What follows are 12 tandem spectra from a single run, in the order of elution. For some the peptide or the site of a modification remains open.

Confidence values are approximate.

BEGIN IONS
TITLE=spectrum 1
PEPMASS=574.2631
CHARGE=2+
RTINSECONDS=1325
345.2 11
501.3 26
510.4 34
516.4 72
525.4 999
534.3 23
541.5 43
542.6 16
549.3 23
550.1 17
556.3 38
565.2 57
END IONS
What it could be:
  [+229.1629]-DSS[+79.9663]SSSLR (40%)
  [+229.1629]-DS[+79.9663]SSSSLR (40%)
  [+229.1629]-DSSSS[+79.9663]SLR (5%)
The peaks do not settle the modification site.
Peak labels for the leading candidate: b1 (345.2); b3-H3PO4 (501.3); parent-H3PO4(2+) (525.4); y5 (549.3); parent-H2O(2+) (565.2)

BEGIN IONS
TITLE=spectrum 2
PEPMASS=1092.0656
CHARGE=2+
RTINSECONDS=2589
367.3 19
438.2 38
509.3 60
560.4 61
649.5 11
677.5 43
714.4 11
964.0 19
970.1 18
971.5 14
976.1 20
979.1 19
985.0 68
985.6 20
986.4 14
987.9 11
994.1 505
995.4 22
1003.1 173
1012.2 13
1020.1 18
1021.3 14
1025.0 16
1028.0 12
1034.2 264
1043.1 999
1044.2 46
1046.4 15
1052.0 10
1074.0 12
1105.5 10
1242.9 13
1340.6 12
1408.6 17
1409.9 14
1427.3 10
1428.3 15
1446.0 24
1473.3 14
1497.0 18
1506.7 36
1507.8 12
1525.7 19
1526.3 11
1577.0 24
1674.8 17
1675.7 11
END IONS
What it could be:
  [+229.1629]-HAAPAPS[+79.9663]AK[+229.1629]SS[+79.9663]PSK[+229.1629] (80%)
  [+229.1629]-HAAPAPS[+79.9663]AK[+229.1629]S[+79.9663]SPSK[+229.1629] (15%)
The peaks do not settle the modification site.
Organism: Mus musculus
Peak labels for the leading candidate: b2 (438.2); b3 (509.3); y3 (560.4); b5 (677.5); b8-NH3 (995.4); parent-H3PO4(2+) (1043.1); y9 (1506.7); y9 M+1 (1507.8); b11-H3PO4 (1525.7); y11-H3PO4 (1577.0)

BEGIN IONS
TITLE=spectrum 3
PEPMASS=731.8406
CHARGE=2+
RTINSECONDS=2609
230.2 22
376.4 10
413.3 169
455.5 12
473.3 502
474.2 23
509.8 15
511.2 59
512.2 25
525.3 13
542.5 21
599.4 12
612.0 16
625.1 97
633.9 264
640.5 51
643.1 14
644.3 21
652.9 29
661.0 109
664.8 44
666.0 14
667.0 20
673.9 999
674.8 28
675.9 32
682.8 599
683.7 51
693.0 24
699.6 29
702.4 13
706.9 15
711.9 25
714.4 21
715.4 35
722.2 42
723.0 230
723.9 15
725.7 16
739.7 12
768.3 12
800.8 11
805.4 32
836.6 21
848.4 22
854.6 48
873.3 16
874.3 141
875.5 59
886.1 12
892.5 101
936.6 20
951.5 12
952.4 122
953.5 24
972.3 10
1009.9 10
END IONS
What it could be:
  [+229.1629]-NS[+79.9663]PNTS[+79.9663]PK[+229.1629] (98%)
Formula: C50[13C]8H99N13[15N]2O24P2
Error: -0.4 ppm
Organism: Mus musculus
Order taken from the database: N1-S2, P3-N4, T5-S6, P7-K8
Peak labels: b2-H3PO4 (413.3); y2 (473.3); y2 M+1 (474.2); b2 (511.2); b2 M+1 (512.2); parent-H3PO4(2+) (682.8); b4 (722.2); parent-H2O(2+) (723.0); b5-H2O (805.4); y6-H3PO4 (854.6); b6-H3PO4 (892.5); y6 (952.4); y6 M+1 (953.5)

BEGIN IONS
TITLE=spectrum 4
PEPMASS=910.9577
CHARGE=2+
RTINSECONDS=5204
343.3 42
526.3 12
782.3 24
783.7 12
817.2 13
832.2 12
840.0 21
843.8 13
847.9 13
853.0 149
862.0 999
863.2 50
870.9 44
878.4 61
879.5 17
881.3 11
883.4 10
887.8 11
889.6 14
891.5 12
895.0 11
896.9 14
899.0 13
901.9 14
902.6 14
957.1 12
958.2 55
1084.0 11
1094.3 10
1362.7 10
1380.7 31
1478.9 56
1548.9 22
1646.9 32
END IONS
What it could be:
  [+229.1629]-LPVSSSTS[+79.9663]NLHVDR (20%)
  [+229.1629]-LPVS[+79.9663]SSTSNLHVDR (20%)
  [+229.1629]-LPVSS[+79.9663]STSNLHVDR (20%)
  [+229.1629]-LPVSSS[+79.9663]TSNLHVDR (15%)
The peaks do not settle the modification site.
Peak labels for the leading candidate: b1 (343.3); y4 (526.3); b6-H2O (782.3); parent-H3PO4(2+) (862.0); y13-H3PO4 (1380.7); y13 (1478.9); b13-H3PO4 (1548.9); b13 (1646.9)

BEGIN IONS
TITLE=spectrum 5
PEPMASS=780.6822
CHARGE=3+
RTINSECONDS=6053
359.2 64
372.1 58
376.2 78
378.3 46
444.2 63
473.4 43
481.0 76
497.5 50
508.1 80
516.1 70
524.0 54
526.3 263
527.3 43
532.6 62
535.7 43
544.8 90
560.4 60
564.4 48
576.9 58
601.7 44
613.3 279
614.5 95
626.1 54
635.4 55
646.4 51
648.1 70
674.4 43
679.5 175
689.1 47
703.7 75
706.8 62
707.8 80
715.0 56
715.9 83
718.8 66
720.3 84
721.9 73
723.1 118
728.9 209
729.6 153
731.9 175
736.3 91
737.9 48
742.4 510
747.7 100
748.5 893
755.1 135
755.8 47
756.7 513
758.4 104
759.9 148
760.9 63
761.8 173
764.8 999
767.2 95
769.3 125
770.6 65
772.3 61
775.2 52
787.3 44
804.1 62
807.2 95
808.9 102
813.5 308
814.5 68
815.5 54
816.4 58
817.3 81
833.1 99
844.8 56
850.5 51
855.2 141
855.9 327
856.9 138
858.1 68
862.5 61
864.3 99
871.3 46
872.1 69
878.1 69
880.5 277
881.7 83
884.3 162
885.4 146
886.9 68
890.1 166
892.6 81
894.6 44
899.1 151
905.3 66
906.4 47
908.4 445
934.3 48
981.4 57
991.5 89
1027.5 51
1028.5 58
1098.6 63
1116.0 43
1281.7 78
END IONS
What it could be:
  [+229.1629]-QSSVTS[+79.9663]QSQDVASLSS[+79.9663]PSR (40%)
  [+229.1629]-QSSVTSQS[+79.9663]QDVASLSS[+79.9663]PSR (15%)
  [+229.1629]-QSSVT[+79.9663]SQSQDVASLSS[+79.9663]PSR (15%)
  [+229.1629]-QSSVTS[+79.9663]QSQDVASLSSPS[+79.9663]R (5%)
The peaks do not settle the modification site.
Peak labels for the leading candidate: y3 (359.2); y4 (526.3); y4 M+1 (527.3); y5 or b4-H2O (613.3); b10(2+) (679.5); b11(2+) (728.9); parent-H3PO4(3+) (748.5); b12(2+) (764.8); y7 (813.5); y7 M+1 (814.5); b14(2+) (864.3); y8 (884.3); b7 (1027.5); y10 (1098.6)

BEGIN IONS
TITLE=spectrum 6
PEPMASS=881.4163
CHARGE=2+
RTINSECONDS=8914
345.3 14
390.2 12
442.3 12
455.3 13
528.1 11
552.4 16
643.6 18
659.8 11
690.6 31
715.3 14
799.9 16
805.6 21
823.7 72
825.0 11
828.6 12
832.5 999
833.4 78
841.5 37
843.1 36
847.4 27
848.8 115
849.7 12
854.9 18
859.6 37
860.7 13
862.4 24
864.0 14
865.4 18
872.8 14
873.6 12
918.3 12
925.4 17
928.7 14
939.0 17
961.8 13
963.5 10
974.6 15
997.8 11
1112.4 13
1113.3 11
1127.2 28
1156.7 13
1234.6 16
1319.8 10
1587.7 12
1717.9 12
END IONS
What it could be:
  [+229.1629]-DYLS[+79.9663]DSELNQLR (65%)
  [+229.1629]-DYLSDS[+79.9663]ELNQLR (35%)
The peaks do not settle the modification site.
Organism: Mus musculus
Peak labels for the leading candidate: b4-H3PO4 (690.6); b5-H3PO4 (805.6); parent-H3PO4(2+) (832.5); y7-H2O (841.5); y7 (859.6); y7 M+1 (860.7); y10-H3PO4 (1156.7); y11-H3PO4 (1319.8)

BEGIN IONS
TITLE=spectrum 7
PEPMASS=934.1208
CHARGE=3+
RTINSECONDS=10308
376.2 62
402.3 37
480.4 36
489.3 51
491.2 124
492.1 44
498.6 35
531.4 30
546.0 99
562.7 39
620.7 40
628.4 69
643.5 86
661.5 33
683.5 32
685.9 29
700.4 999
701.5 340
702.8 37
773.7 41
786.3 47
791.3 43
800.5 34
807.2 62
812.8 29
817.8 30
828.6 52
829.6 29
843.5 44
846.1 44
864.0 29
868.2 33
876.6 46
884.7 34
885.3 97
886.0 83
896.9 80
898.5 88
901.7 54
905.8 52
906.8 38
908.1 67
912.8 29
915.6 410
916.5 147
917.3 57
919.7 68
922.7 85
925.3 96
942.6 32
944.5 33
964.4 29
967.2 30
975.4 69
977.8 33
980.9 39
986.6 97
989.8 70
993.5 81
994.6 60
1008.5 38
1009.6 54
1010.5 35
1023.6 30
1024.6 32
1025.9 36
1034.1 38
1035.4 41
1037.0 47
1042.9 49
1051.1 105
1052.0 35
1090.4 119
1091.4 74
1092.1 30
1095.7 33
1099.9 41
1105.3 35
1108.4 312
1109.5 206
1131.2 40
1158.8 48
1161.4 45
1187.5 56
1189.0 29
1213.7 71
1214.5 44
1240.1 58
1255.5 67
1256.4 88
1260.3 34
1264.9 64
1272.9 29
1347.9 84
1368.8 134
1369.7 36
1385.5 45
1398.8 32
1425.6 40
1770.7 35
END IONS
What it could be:
  [+229.1629]-YSS[+79.9663]C[+57.0215]STIFLDDSTVSQPNLK[+229.1629] (45%)
  [+229.1629]-YSSC[+57.0215]S[+79.9663]TIFLDDSTVSQPNLK[+229.1629] (25%)
  [+229.1629]-YS[+79.9663]SC[+57.0215]STIFLDDSTVSQPNLK[+229.1629] (15%)
  [+229.1629]-Y[+79.9663]SSC[+57.0215]STIFLDDSTVSQPNLK[+229.1629] (10%)
The peaks do not settle the modification site.
Organism: Mus musculus
Peak labels for the leading candidate: y1 (376.2); b2 (480.4); y2 (489.3); y4 (700.4); y4 M+1 (701.5); b4 (807.2); y5 (828.6); y5 M+1 (829.6); b13-H2O(2+) or b13-NH3(2+) (885.3); y6-NH3 (898.5); y6 (915.6); y6 M+1 (916.5); b15(2+) (986.6); b16(2+) (1051.1); b7-H2O or b17-H2O(2+) (1090.4); b7 (1108.4); b7 M+1 (1109.5); b8 (1255.5); b9 (1368.8); b9 M+1 (1369.7)

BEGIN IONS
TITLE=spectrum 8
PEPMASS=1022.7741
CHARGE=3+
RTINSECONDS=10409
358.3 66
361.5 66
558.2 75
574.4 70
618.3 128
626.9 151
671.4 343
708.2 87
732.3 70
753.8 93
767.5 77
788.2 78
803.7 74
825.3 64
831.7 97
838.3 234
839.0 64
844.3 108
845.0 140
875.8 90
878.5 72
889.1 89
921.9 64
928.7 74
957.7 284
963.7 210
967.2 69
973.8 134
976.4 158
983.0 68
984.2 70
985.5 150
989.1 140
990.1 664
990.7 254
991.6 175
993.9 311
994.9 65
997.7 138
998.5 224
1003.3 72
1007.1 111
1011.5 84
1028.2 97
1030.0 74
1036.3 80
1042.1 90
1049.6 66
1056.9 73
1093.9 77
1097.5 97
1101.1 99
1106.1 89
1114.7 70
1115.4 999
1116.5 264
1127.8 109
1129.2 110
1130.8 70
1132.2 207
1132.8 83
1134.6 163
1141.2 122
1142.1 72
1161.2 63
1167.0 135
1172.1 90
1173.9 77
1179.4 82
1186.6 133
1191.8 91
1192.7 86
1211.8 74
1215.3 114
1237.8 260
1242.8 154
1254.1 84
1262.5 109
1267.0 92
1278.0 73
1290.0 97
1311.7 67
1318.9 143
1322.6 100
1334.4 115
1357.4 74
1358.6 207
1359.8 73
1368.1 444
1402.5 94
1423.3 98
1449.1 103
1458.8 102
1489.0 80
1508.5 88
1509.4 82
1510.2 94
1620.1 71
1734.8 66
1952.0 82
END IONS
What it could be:
  [+229.1629]-GPPEGSETMPYIDES[+79.9663]PTMS[+79.9663]PQLSAR (80%)
  [+229.1629]-GPPEGSETMPYIDESPT[+79.9663]MS[+79.9663]PQLSAR (10%)
The peaks do not settle the modification site.
Organism: Mus musculus
Peak labels for the leading candidate: y5 (574.4); y6 (671.4); y12(2+) (732.3); y7 (838.3); y16(2+) (976.4); b8 (984.2); parent-H3PO4(3+) (990.1); y17(2+) (1042.1); b17(2+) (1049.6); b9-H2O (1097.5); b18-H2O(2+) (1106.1); b9 (1115.4); b9 M+1 (1116.5); b21-H3PO4(2+) (1262.5); b22-H3PO4(2+) (1318.9); y11 (1334.4)

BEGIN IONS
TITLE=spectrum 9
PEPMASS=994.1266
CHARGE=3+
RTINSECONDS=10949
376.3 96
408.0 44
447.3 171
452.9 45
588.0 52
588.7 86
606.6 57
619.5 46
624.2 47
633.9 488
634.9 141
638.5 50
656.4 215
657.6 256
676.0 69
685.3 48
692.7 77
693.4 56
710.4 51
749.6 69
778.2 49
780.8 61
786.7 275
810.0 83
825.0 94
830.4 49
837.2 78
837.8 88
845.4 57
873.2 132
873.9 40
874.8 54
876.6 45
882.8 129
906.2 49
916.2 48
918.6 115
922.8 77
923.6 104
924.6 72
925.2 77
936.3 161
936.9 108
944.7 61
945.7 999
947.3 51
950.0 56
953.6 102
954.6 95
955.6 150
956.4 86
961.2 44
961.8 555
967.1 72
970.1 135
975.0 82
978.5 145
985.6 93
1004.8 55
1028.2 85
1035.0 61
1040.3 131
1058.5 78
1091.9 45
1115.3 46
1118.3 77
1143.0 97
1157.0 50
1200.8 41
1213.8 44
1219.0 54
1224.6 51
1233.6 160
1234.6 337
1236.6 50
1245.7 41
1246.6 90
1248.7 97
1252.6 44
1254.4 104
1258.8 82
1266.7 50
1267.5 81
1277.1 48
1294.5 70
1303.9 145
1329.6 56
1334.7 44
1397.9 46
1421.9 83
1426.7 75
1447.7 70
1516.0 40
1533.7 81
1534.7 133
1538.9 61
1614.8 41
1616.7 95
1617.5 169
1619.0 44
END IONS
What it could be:
  [+229.1629]-MQVPTAEEMSSLT[+79.9663]PESS[+79.9663]PELAK[+229.1629] (60%)
  [+229.1629]-MQVPTAEEMSSLT[+79.9663]PES[+79.9663]SPELAK[+229.1629] (20%)
  [+229.1629]-MQVPTAEEMSS[+79.9663]LTPESS[+79.9663]PELAK[+229.1629] (5%)
  [+229.1629]-MQVPTAEEMS[+79.9663]SLTPESS[+79.9663]PELAK[+229.1629] (5%)
The peaks do not settle the modification site.
Organism: Mus musculus
Peak labels for the leading candidate: y1 (376.3); y2 (447.3); b3 (588.7); y9(2+) (633.9); a4 (657.6); y5 or b5 (786.7); y6 (953.6); parent-H3PO4(3+) (961.8); b9 or y20(2+) (1246.6); y9-H2O (1248.7); b21-H3PO4(2+) (1254.4); b20-H2O(2+) (1258.8); y9 (1266.7); b20(2+) (1267.5); y10 (1447.7); b12 (1533.7)

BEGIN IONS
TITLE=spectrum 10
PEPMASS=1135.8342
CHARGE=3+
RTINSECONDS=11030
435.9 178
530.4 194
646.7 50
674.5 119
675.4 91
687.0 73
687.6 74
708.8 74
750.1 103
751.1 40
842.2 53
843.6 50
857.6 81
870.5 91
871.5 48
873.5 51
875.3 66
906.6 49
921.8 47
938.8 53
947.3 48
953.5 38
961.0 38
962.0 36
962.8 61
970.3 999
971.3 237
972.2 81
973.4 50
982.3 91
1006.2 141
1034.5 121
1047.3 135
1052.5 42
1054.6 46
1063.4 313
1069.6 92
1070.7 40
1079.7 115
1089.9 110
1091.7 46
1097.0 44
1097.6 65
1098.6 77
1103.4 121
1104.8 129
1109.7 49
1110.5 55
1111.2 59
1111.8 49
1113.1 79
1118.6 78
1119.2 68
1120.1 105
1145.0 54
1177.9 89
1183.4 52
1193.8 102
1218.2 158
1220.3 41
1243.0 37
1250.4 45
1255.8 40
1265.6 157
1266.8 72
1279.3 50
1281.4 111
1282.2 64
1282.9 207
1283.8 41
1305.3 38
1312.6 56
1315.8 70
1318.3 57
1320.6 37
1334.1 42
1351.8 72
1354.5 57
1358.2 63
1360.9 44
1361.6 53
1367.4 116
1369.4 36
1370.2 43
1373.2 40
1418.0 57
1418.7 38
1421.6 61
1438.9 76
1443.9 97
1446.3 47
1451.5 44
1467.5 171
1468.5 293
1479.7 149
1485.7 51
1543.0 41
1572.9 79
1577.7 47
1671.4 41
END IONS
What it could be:
  [+42.0106]-ASES[+79.9663]DTEEFYDAPEDVHLGTGYPVGSPGK[+229.1629] (35%)
  [+42.0106]-AS[+79.9663]ESDTEEFYDAPEDVHLGTGYPVGSPGK[+229.1629] (30%)
  [+42.0106]-ASESDT[+79.9663]EEFYDAPEDVHLGTGYPVGSPGK[+229.1629] (25%)
The peaks do not settle the modification site.
Organism: Mus musculus
Peak labels for the leading candidate: y7(2+) (435.9); y3 (530.4); y5 (674.5); y13(2+) (750.1); b7 (842.2); y7 (870.5); y7 M+1 (871.5); y17(2+) (970.3); y19(2+) (1063.4); b18(2+) (1079.7); parent-H3PO4(3+) (1103.4); b20-H3PO4(2+) (1109.7); b10-H3PO4 (1183.4); y21(2+) (1218.2); b10 (1281.4); b10 M+1 (1282.2); y22(2+) (1282.9); b12 (1467.5)

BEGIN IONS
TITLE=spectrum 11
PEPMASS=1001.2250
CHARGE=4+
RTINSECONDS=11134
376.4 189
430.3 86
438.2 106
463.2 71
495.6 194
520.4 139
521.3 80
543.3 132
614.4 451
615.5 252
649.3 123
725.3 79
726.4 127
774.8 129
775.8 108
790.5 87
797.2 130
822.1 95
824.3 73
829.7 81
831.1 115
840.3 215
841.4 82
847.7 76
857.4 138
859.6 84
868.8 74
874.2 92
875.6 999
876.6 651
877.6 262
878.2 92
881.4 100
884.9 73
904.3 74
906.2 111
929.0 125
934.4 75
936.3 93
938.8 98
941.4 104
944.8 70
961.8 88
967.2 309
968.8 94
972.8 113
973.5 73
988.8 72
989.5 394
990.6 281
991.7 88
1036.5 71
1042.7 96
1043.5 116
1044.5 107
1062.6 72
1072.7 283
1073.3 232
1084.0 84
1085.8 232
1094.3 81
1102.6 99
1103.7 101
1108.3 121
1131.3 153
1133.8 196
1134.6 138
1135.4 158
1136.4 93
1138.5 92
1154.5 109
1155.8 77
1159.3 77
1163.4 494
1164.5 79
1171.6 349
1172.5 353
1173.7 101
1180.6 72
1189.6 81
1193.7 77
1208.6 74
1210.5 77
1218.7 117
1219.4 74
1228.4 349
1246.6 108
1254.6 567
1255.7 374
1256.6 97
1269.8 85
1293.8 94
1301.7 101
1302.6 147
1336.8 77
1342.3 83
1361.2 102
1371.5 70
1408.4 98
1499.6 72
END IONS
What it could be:
  [+229.1629]-AELAPETTET[+79.9663]PVET[+79.9663]PETVQATDLSLNPEEGSK[+229.1629] (80%)
  [+229.1629]-AELAPETT[+79.9663]ETPVET[+79.9663]PETVQATDLSLNPEEGSK[+229.1629] (10%)
  [+229.1629]-AELAPETTET[+79.9663]PVETPET[+79.9663]VQATDLSLNPEEGSK[+229.1629] (5%)
The peaks do not settle the modification site.
Organism: Mus musculus
Peak labels for the leading candidate: y1 (376.4); b2 (430.3); y2 (463.2); y3 (520.4); b3 (543.3); b4 (614.4); y4 (649.3); b6 (840.3); b6 M+1 (841.4); y6-H2O (857.4); y14(2+) (859.6); y6 (875.6); y6 M+1 (876.6); b7 (941.4); y7 (989.5); y7 M+1 (990.6); b8 (1042.7); y18(2+) (1072.7); b18-H3PO4(2+) (1094.3); y8 (1102.6); y19(2+) (1163.4); b9 (1171.6); y9 (1189.6); b20-H3PO4(2+) (1193.7); b10-H3PO4 (1254.6); b10-H3PO4 M+1 (1255.7); b22-H3PO4(2+) (1301.7); y10 (1302.6)

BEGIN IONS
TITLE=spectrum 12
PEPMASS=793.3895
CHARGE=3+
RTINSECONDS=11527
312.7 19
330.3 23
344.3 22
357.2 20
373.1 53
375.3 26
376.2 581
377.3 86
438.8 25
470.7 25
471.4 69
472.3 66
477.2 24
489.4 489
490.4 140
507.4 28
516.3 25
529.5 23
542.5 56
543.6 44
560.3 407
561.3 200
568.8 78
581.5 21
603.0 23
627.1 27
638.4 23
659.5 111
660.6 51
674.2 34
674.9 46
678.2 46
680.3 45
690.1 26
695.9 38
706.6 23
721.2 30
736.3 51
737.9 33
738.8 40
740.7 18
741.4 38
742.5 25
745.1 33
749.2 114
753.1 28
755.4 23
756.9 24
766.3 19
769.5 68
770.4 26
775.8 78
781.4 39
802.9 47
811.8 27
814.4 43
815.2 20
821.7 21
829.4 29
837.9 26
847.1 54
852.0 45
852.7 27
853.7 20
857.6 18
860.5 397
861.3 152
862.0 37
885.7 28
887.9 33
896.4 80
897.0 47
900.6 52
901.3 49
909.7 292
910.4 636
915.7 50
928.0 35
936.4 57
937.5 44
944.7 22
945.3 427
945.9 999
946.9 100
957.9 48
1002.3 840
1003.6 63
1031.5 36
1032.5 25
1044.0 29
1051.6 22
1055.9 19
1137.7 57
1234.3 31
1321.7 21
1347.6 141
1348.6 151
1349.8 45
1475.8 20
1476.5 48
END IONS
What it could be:
  [+229.1629]-ETS[+79.9663]PETS[+79.9663]LIQDEVALK[+229.1629] (45%)
  [+229.1629]-ETS[+79.9663]PET[+79.9663]SLIQDEVALK[+229.1629] (30%)
  [+229.1629]-ET[+79.9663]SPETS[+79.9663]LIQDEVALK[+229.1629] (15%)
  [+229.1629]-ET[+79.9663]SPET[+79.9663]SLIQDEVALK[+229.1629] (10%)
The peaks do not settle the modification site.
Organism: Mus musculus
Peak labels for the leading candidate: y1 (376.2); y1 M+1 (377.3); y2 (489.4); y2 M+1 (490.4); y3 (560.3); y3 M+1 (561.3); y4 (659.5); y4 M+1 (660.6); b5-H3PO4 (755.4); b12(2+) (860.5); b13(2+) (909.7); b14(2+) (945.3); b15(2+) (1002.3); y7 (1031.5); y7 M+1 (1032.5); b9 (1347.6)

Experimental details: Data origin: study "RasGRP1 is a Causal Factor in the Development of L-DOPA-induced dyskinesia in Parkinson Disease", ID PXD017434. The biological source of the sample is Mus musculus. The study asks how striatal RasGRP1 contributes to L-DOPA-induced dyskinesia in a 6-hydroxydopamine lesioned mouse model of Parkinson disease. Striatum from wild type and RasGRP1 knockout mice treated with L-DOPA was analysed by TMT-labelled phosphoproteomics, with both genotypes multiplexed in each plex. Experimental condition: material: striatum; treatment: L-DOPA; extract: phosphopeptide enrichment (Fe-NTA). Enzyme: trypsin. Spectra were recorded on Orbitrap Fusion using CID fragmentation. Fragments were measured at unit resolution, so match them within 0.5 m/z.